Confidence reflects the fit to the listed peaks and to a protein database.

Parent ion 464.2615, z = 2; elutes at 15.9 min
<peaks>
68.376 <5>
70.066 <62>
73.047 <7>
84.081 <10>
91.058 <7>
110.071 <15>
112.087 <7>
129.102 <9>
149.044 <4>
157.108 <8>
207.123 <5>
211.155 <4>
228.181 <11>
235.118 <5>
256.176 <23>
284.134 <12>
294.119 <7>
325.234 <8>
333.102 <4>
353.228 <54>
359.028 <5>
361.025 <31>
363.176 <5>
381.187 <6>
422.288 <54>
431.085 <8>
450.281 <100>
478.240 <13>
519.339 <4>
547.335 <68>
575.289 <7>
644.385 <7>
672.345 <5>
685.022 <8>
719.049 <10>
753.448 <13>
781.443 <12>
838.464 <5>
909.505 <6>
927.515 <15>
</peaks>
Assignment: RVPPPPHGA
Confidence: 99%
Modifications: none | Elemental formula: C42H66N14O10 | Calculated mass: 926.5086 Da | Precursor error: -0.2 ppm | Explained intensity: 79% | Protein: Epithelial sodium channel subunit alpha (SCNN1A, P37088) | Protein positions: 192-200 | Organism: Homo sapiens
Fragment matches:
<peaks>
68.376 <5> (?)
70.066 <62> (P immonium)
73.047 <7> (?)
84.081 <10> (?)
91.058 <7> (?)
110.071 <15> (H immonium)
112.087 <7> (R-NH3 immonium)
129.102 <9> (?)
149.044 <4> (?)
157.108 <8> (?)
207.123 <5> (internal-PH-CO)
211.155 <4> (?)
228.181 <11> (a2)
235.118 <5> (internal-PH)
256.176 <23> (b2)
284.134 <12> (y3)
294.119 <7> (?)
325.234 <8> (a3)
333.102 <4> (?)
353.228 <54> (b3)
359.028 <5> (?)
361.025 <31> (?)
363.176 <5> (y4-H2O)
381.187 <6> (y4)
422.288 <54> (a4)
431.085 <8> (?)
450.281 <100> (b4)
478.240 <13> (y5)
519.339 <4> (a5)
547.335 <68> (b5)
575.289 <7> (y6)
644.385 <7> (b6)
672.345 <5> (y7)
685.022 <8> (?)
719.049 <10> (?)
753.448 <13> (a7)
781.443 <12> (b7)
838.464 <5> (b8)
909.505 <6> (?)
927.515 <15> (parent)
</peaks>

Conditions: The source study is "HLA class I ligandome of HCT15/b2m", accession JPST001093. Material from Homo sapiens was analysed. The peptides under study were measured in the absence of a protease digestion step. Measured on Q Exactive.